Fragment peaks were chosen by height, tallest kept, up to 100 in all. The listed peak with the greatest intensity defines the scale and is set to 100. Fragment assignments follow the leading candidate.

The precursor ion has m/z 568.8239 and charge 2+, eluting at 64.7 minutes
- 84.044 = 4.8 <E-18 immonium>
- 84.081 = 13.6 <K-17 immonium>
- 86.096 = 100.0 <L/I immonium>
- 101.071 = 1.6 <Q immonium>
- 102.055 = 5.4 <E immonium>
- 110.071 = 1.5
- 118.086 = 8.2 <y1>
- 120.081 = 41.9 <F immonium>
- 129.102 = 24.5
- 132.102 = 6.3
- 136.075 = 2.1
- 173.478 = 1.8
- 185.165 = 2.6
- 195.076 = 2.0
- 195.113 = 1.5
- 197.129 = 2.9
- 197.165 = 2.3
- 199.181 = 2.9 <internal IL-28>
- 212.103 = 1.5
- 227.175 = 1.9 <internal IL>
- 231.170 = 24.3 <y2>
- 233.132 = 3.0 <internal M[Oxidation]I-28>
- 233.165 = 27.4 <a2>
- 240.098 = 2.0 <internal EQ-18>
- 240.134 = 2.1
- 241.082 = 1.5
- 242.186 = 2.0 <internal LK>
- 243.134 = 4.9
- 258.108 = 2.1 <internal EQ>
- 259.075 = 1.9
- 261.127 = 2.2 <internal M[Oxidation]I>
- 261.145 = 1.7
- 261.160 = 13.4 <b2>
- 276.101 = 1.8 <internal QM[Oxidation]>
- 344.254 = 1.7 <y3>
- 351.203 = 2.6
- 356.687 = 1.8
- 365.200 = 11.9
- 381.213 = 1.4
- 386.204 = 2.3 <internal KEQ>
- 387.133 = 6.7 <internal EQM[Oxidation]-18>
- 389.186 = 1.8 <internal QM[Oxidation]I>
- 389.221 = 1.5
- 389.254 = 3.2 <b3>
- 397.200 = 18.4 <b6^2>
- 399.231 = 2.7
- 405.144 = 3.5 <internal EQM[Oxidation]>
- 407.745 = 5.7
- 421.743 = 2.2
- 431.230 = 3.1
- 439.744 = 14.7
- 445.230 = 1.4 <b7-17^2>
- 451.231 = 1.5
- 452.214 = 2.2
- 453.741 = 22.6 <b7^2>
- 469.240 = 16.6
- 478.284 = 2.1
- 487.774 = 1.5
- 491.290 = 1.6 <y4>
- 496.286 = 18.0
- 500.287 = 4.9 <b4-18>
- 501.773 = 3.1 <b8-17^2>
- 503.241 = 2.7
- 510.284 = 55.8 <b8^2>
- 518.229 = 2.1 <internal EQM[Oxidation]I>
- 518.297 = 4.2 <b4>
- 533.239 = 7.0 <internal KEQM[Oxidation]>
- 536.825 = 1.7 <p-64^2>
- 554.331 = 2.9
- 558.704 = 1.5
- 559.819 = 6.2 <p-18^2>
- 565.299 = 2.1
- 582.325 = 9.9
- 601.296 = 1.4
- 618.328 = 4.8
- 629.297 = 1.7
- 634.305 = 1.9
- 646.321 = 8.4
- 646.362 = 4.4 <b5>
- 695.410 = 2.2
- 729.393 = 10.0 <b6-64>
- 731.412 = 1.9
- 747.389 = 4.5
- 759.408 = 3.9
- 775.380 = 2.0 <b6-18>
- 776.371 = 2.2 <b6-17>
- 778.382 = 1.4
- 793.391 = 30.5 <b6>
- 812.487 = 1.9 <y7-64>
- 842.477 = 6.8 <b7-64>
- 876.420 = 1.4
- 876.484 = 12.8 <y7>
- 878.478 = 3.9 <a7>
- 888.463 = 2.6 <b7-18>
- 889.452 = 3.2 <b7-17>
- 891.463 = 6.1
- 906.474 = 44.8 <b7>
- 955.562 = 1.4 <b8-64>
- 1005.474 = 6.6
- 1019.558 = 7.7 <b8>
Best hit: FLKEQM[Oxidation]ILV
Confidence: 99%
Modified residues: oxidation on M6; Formula: C53H89N11O14S; Precursor error: +1.9 ppm; Share of listed intensity explained: 71%; Bonds covered: 7 of 8; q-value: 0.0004; Source protein: Conserved oligomeric Golgi complex subunit 7 (COG7, P83436); Residues: 82-90; Species: Homo sapiens

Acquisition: The specimen is from Homo sapiens. The study characterises the HLA class I immunopeptidome of an Ewing sarcoma cell line expressing HLA-A*02:01 to find presented epitopes of the tumour-associated antigen LOXHD1. Cells were analysed before and after interferon gamma exposure, and the eluted peptides were fractionated into pools before LC-MS. Conditions of this sample: run type: fraction series; strain: SK-N-MC expressing HLA-A*02:01; material: cells; health: Ewing sarcoma; treatment: interferon gamma; dose: 100 IU/mL; time: 24 h; extract: HLA class I peptides (bb7.2 immunoprecipitation); fraction: 8. Data were acquired on peptides that had not been treated with a protease. Fragmentation was carried out by HCD, with Orbitrap Fusion as the instrument.